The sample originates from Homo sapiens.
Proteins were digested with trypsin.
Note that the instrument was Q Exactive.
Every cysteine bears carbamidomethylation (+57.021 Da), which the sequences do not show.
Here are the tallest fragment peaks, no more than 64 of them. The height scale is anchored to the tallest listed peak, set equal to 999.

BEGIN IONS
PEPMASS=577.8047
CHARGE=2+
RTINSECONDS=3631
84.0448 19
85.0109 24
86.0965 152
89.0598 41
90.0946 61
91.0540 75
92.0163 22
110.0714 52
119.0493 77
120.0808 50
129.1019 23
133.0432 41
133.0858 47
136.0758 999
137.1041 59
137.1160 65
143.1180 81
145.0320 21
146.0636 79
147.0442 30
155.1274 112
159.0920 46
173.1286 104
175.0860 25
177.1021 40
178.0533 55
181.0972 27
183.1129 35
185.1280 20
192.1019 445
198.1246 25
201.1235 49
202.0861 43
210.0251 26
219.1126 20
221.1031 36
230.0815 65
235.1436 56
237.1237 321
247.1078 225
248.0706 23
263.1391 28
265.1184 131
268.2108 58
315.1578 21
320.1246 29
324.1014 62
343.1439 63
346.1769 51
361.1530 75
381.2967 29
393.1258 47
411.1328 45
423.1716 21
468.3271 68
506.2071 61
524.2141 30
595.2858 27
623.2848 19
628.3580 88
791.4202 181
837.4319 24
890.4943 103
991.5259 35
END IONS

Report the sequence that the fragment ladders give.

Precursor record: m/z 577.8047 | charge 2+ | neutral mass 1153.595 Da.

y series, read from the C-terminus, starting from water plus a proton (19.018):
y1 155.1274: +136.1096 = K(+8.01)
y2 268.2108: +113.0834 = L/I
y3 381.2967: +113.0859 = L/I
y4 468.3271: +87.0304 = S
y5 628.3580: +160.0309 = C(+57.02)
y6 791.4202: +163.0622 = Y
y7 890.4943: +99.0741 = V
Delta (MH+ - last y): 264.11 = possibly T + Y

Combined: <264.11>VYCSLLK[Label:13C(6)15N(2)]. These steps give only the mass of each gap. Read L as L or I.

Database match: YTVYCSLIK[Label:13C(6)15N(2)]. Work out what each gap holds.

The gap of 264.11 is YT, calculated 264.111.
The whole peptide comes to 1153.593 Da, against 1153.595 measured.

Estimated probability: 0.99
Labelled peaks: imm(Y) (136.0758), a2 (237.1237), b2-18 (247.1078), y6 (791.4202), imm(L/I) (86.0965), b2 (265.1184), y1 (155.1274), internal-TV-28 (173.1286), y7 (890.4943), y5 (628.3580), internal-CSL (361.1530), y4 (468.3271), y1-18 (137.1160), internal-CSL-18 (343.1439), internal-YC (324.1014), y2 (268.2108), internal-VY-28 (235.1436), b3-18 (346.1769), internal-TV (201.1235), internal-YCS-18 (393.1258), internal-YCS (411.1328), imm(C(cam)) (133.0432), internal-TV-18 (183.1129), internal-TVYC (524.2141), y3 (381.2967), internal-VY (263.1391), internal-CS (248.0706), internal-VYC (423.1716)